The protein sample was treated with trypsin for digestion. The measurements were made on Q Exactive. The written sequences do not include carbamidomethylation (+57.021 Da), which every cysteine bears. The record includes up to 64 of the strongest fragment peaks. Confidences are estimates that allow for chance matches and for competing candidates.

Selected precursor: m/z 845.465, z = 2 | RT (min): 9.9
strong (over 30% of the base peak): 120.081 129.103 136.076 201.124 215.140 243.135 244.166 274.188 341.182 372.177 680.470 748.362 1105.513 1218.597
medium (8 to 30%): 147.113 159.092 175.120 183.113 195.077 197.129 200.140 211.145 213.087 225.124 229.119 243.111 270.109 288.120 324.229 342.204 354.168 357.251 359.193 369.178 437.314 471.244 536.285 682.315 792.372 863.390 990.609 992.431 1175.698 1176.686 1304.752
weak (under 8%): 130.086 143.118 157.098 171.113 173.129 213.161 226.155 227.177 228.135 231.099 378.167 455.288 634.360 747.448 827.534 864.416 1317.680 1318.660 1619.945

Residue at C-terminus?
It is lysine (K).

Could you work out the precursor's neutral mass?
1688.915 Da [(m/z − 1.00728) × 2].

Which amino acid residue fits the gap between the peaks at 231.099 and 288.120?
The residue matching the gap of 57.021 is glycine (G), residue mass 57.021.

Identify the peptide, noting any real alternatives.
ETGVQNAYFPLLIPK
Estimated confidence: 0.99

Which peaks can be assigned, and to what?
m/z 147.113: y1 +K
m/z 244.166: y2 +P
m/z 357.251: y3 +I
m/z 680.470: y6 +PLL
m/z 827.534: y7 +F
m/z 990.609: y8 +Y
m/z 231.099: b2 +ET
m/z 288.120: b3 +G
m/z 863.390: b8
m/z 129.103: y1-H2O
m/z 130.086: y1-NH3
m/z 226.155: y2-H2O
m/z 213.087: b2-H2O
m/z 270.109: b3-H2O
m/z 369.178: b4-H2O
m/z 682.315: b7-H2O
m/z 324.229: PLL internal
m/z 437.314: PLLI internal
m/z 120.081: immonium F
m/z 136.076: immonium Y

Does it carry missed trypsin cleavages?
None were missed.

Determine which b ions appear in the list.
b2, b3 and b8.

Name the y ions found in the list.
y1, y2, y3, y6, y7 and y8.

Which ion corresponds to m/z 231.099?
The ion at m/z 231.099 is b2, corresponding to the first 2 residues (ET), charge 1+.